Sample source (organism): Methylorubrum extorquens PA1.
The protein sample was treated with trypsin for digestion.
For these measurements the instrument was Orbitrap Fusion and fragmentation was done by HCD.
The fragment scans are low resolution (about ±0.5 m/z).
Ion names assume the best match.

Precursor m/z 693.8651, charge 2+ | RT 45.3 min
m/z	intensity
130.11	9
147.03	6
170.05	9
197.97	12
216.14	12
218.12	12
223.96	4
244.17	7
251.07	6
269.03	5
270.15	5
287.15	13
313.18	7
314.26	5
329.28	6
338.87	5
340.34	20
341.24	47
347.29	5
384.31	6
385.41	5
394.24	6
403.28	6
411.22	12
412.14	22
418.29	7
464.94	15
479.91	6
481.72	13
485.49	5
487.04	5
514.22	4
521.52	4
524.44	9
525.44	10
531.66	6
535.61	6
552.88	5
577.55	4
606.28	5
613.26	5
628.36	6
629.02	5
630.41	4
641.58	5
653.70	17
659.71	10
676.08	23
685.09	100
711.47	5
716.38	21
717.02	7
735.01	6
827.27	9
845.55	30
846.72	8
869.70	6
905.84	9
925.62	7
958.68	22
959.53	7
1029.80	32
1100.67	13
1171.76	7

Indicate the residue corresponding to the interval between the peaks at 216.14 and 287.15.
Peak-to-peak difference 71.01; matches alanine (A), residue mass 71.04.

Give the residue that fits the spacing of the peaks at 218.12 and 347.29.
Here the gap is 129.17, a match for glutamate (E) with its residue mass of 129.04.

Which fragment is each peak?
147.03 y1 +K, 218.12 y2 +A, 347.29 y3 +E, 418.29 y4 +A, 659.71 y6 +QL, 716.38 y7 +G, 845.55 y8 +E, 958.68 y9 +L, 479.91 y9(2+), 1029.80 y10 +A, 1100.67 y11 +A, 1171.76 y12 +A, 216.14 b2 +QS, 287.15 b3 +A, 130.11 y1-NH3, 329.28 y3-H2O, 641.58 y6-H2O, 197.97 b2-H2O, 340.34 b4-H2O, 341.24 b4-NH3, 411.22 b5-H2O, 412.14 b5-NH3, 524.44 b6-H2O, 525.44 b6-NH3, 711.47 b8-NH3, 685.09 prec-H2O(2+), 846.72 y8+i, 959.53 y9+i

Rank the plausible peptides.
- QSAAALEGQLAEAK (prob. 99%)